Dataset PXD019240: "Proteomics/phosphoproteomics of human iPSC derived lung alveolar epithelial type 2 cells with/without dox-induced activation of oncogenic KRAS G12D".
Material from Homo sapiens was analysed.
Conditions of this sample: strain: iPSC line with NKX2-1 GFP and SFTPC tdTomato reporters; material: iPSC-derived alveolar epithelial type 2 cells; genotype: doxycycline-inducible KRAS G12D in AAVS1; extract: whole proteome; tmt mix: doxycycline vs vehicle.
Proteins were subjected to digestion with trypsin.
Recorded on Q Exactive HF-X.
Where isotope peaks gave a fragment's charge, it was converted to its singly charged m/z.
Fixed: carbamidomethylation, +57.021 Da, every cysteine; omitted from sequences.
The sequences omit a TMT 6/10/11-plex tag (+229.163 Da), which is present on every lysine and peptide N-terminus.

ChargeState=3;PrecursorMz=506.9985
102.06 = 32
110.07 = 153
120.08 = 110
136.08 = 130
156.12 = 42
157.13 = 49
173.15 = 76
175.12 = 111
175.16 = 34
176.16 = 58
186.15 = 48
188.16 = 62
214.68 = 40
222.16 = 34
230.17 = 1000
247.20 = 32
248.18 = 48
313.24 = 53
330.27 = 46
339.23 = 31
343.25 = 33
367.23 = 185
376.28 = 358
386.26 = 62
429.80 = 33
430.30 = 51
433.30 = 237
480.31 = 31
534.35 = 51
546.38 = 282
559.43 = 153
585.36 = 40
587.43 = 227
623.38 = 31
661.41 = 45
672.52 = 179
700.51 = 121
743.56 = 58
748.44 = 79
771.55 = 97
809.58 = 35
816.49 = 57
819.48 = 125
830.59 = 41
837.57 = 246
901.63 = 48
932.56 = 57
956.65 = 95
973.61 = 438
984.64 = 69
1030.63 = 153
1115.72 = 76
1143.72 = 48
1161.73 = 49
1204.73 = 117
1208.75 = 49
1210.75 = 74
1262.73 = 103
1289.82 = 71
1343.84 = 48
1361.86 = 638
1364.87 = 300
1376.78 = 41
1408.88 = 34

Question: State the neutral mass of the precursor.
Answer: M = (m/z − 1.00728) × 3 = 1517.974 Da.

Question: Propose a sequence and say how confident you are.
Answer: KIASDGLK, confident, 99%

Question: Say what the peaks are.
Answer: intact tag at 230.17; y1 at 376.28; b4++ at 429.80; y3 at 546.38; a1 at 559.43; b1 at 587.43; y4 at 661.41; a2 at 672.52; b2 at 700.51; a3 at 743.56; y5 at 748.44; b3 at 771.55; y6 at 819.48; y7 at 932.56; b5 at 973.61; b6 at 1030.63; a7 at 1115.72; b7 at 1143.72

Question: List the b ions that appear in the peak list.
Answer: b1, b2, b3, b4, b5, b6 and b7.

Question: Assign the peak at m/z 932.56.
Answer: The peak at m/z 932.56 is y7: the last 7 residues (IASDGLK), charge 1+.

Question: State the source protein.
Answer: Small ribosomal subunit protein eS1 (RPS3A, P61247), residues 56 to 63.